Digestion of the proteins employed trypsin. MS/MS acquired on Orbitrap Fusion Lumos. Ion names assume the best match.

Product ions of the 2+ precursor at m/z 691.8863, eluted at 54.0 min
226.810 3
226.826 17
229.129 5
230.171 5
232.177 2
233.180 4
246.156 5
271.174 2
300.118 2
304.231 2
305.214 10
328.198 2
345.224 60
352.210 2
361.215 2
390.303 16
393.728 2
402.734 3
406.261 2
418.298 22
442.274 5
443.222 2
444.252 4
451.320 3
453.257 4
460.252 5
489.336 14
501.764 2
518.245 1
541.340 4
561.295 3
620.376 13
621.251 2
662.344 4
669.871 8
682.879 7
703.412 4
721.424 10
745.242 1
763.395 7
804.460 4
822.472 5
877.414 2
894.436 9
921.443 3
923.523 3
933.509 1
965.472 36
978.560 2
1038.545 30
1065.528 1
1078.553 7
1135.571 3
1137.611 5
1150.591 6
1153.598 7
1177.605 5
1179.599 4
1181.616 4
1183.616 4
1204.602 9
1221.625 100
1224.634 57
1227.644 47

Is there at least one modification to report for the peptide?
Reportable modification: yes; a TMTpro tag on the N-terminus.

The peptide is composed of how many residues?
10 residues long.

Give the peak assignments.
y2 = 246.156, y3 = 345.224, y4 = 460.252, y5 = 561.295, y6 = 662.344, y7 = 763.395, y8 = 894.436, y9 = 965.472, b1 = 418.298, b2 = 489.336, b3 = 620.376, b4 = 721.424, b5 = 822.472, b6 = 923.523, b7 = 1038.545, b8 = 1137.611, y2-NH3 = 229.129, y3-NH3 = 328.198, y4-NH3 = 443.222, y8-NH3 = 877.414, b4-H2O = 703.412, b5-H2O = 804.460, a1 = 390.303, p-H2O^2 = 682.879, intact tag = 305.214

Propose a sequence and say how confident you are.
[TMTpro]-IAMTTTDVAR [confident, 99%]

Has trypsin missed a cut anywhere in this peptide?
No missed sites.

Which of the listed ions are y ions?
y2, y3, y4, y5, y6, y7, y8 and y9.